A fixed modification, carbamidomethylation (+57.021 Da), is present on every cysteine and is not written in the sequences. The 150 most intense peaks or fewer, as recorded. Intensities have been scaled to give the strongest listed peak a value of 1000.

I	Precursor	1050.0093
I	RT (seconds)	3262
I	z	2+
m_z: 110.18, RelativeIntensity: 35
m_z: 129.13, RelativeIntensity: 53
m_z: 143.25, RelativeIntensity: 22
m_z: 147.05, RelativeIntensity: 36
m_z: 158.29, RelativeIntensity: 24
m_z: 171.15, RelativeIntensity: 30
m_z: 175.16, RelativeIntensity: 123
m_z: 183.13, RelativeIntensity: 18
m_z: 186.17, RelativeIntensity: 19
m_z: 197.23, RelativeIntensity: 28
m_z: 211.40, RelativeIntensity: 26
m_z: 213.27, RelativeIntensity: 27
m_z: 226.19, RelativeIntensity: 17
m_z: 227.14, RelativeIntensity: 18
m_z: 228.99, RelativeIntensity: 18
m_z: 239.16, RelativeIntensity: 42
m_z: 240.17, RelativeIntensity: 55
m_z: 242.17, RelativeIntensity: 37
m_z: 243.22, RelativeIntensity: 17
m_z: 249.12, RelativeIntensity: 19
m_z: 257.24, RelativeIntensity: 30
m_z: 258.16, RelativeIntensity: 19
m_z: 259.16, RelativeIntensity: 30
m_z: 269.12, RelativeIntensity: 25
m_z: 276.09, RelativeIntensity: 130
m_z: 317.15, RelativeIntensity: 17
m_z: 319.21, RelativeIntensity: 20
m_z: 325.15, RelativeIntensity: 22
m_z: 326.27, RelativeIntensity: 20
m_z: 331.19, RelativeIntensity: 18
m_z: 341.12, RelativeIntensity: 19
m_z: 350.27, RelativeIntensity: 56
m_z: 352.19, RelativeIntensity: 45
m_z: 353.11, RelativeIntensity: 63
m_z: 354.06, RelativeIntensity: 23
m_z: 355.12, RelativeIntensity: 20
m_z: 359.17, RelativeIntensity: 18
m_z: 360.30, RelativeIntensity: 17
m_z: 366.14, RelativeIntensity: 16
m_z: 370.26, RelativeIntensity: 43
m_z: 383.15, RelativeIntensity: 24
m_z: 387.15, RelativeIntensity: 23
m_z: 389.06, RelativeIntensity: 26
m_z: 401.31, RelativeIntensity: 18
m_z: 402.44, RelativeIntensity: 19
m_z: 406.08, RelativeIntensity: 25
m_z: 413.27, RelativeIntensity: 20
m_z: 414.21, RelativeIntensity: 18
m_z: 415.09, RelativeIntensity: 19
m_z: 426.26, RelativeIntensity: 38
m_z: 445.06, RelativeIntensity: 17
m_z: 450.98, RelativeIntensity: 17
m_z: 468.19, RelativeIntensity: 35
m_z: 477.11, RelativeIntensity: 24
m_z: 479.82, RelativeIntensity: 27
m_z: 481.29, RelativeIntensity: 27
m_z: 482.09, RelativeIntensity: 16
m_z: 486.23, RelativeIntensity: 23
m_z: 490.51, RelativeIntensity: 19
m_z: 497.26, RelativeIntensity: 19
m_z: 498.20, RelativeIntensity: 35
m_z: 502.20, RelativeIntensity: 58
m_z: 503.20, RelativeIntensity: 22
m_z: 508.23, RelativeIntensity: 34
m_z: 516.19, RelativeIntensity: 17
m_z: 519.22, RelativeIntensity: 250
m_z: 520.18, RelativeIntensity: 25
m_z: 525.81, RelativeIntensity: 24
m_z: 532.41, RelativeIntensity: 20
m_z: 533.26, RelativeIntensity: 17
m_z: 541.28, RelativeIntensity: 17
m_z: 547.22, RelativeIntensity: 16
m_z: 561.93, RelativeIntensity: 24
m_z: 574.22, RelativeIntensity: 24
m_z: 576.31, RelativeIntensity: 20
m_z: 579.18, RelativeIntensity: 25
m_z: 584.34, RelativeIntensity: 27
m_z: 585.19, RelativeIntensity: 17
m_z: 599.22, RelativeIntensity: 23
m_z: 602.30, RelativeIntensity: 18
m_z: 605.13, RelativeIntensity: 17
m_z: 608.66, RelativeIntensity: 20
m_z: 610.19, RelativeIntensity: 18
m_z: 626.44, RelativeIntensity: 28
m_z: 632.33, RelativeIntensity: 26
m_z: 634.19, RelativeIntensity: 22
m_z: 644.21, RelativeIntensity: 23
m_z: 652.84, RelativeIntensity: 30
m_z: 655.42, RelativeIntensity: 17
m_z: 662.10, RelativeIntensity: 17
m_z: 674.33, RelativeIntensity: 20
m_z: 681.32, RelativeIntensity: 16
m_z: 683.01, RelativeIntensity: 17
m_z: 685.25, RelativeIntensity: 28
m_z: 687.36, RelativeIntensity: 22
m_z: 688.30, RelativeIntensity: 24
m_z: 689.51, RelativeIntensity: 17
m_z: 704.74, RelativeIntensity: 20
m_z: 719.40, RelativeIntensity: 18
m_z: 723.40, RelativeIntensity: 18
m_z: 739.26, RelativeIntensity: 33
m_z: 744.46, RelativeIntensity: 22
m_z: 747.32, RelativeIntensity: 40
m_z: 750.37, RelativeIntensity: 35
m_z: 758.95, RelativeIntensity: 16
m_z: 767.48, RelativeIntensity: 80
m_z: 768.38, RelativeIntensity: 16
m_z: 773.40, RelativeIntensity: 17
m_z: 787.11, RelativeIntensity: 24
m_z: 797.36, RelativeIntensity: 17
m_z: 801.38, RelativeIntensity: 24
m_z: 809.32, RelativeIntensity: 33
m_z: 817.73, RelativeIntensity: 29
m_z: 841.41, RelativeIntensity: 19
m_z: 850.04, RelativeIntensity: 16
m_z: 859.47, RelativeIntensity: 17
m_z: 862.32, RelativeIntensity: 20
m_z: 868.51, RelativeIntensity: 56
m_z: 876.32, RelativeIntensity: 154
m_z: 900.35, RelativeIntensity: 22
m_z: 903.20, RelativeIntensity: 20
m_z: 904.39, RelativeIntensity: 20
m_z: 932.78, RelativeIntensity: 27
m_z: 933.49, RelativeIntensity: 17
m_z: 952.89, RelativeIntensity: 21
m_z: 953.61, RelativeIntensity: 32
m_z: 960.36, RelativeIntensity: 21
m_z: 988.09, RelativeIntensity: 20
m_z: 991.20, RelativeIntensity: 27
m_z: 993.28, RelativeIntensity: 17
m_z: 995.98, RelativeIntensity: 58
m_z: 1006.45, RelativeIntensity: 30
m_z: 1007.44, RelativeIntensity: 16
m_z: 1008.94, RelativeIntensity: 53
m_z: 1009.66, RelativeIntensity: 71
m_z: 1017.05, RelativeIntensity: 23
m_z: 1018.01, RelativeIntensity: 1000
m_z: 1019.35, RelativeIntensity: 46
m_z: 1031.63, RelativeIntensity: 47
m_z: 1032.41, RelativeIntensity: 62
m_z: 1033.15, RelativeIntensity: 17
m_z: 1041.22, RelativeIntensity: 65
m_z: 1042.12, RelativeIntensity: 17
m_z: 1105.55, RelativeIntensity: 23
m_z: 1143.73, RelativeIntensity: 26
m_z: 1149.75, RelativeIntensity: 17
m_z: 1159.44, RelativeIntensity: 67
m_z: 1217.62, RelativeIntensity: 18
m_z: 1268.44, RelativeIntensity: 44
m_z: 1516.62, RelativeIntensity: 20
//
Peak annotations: 175.16 (y1 +R), 276.09 (y2 +T), 519.22 (y4 +NE), 634.19 (y5 +D), 747.32 (y6 +L), 876.32 (y7 +E), 171.15 (b2 +GL), 498.20 (b5 +ETP), 767.48 (b7 +LR), 259.16 (y2-NH3), 387.15 (y3-H2O), 502.20 (y4-NH3), 383.15 (b4-H2O), 750.37 (b7-NH3), 503.20 (y4-NH3 iso1), 520.18 (y4 iso1), 768.38 (b7 iso1)
Plausible peptides:
- GLETPLRPPM[Oxidation]DELDNETR (prob. 0.99)
PTMs: oxidation on M10; Molecular formula: C87H143N25O33S; Theoretical neutral mass: 2098.0001 Da; Share of listed intensity explained: 20%; Bond coverage: 9 of 17; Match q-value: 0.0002; Measured neutral mass: 2098.004 Da; Residues the ladder does not order: G1-L2, E3-P5, L6-R7, P8-D11, N15-E16

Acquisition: Taxon: Salmonella phage SPN3US. Sample details: material: cells; medium: M9CA medium with glucose. Digestion was done with trypsin. Analysis was carried out on Orbitrap Fusion Lumos. MS2 resolution: low (0.5 m/z tolerance).